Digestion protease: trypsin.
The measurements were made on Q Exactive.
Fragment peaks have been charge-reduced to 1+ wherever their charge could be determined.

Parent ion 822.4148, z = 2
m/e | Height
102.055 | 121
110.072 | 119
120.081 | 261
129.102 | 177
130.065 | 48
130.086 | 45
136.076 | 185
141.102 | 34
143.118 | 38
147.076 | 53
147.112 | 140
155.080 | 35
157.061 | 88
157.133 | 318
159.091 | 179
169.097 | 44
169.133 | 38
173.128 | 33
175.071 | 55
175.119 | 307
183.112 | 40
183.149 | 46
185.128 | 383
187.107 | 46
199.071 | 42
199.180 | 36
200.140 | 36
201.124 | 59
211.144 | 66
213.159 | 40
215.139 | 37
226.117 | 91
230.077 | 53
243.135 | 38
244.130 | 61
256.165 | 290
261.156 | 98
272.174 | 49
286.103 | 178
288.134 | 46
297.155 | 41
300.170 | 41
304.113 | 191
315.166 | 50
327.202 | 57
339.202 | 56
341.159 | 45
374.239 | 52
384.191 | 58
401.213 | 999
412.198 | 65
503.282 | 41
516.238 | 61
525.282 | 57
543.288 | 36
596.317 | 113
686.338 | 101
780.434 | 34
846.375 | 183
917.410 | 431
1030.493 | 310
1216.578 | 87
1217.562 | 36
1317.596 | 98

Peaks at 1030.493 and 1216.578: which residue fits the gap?
Gap of 186.085 observed, consistent with residue mass 186.079 for tryptophan (W).

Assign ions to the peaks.
102.06 Imm-E, 157.13 a2+, 159.09 Imm-W, 175.12 y1+, 185.13 b2+, 226.12 internal-AAT-H2O, 244.13 internal-AAT, 256.17 b3+, 272.17 internal-WL-CO, 288.13 internal-TW, 300.17 internal-WL, 327.20 b4+, 384.19 y3-NH3+, 401.21 y3+, 516.24 y4+, 596.32 b6-H2O+, 686.34 y6+, 780.43 b8-H2O+, 846.38 y7+, 917.41 y8+, 1030.49 y9+, 1216.58 y10+

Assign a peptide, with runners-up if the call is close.
AIAATWLAC(cam)GLDPER
Certainty: 0.99

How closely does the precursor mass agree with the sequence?
Using the theoretical m/z of 822.4141, one obtains an error of +0.8 ppm.

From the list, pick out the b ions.
b2, b3 and b4.

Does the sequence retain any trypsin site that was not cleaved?
Missed sites: 0.

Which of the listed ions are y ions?
y1, y3, y4, y6, y7, y8, y9 and y10.